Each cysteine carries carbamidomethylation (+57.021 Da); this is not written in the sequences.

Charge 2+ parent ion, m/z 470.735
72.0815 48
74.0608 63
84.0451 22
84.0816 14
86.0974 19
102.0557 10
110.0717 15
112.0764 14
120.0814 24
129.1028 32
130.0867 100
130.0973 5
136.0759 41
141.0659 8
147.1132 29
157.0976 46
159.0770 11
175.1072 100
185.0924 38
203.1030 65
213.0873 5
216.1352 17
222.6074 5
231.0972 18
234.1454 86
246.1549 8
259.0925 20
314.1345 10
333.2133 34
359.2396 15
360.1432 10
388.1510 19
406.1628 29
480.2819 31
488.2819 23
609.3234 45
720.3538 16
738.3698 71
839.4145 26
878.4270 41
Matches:
- TTEEFVSK | 0.99
Molecular formula: C41H65N9O16
Monoisotopic mass: 939.4549 Da
Bond coverage: 7 of 7
Source protein: 6-phosphogluconate dehydrogenase, decarboxylating (SMACR_02832, A0A8S9A005)
Location: 59-66
Organism: Sordaria macrospora
Measured neutral mass: 939.455 Da
Stretches of unproven order: none
Fragment annotation: 147.1132 y1; 234.1454 y2; 333.2133 y3; 480.2819 y4; 609.3234 y5; 738.3698 y6; 839.4145 y7; 203.1030 b2; 129.1028 y1-H2O; 130.0867 y1-NH3; 216.1352 y2-H2O; 720.3538 y6-H2O; 185.0924 b2-H2O; 314.1345 b3-H2O; 74.0608 a1; 175.1072 a2; 213.0873 internal TE-H2O; 231.0972 internal TE; 259.0925 internal EE; 360.1432 internal TEE; 388.1510 internal EEF-H2O; 406.1628 internal EEF; 72.0815 imm V; 84.0451 imm E-H2O; 84.0816 imm K-NH3; 102.0557 imm E; 120.0814 imm F

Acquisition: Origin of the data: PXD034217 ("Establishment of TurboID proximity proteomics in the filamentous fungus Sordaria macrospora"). The biological material was derived from Sordaria macrospora. Sample conditions: material: mycelium; medium: Sordaria Westergaard's medium with 50 nM biotin and 40 mg/L arginine; time: 4 days growth; treatment: biotin boost 10 µM, 30 min; extract: biotin affinity purification (Strep-Tactin). The protease used was trypsin. Instrument: Q Exactive HF. The peak lists were processed by MaxQuant, which moves fragments of known charge to their 1+ m/z.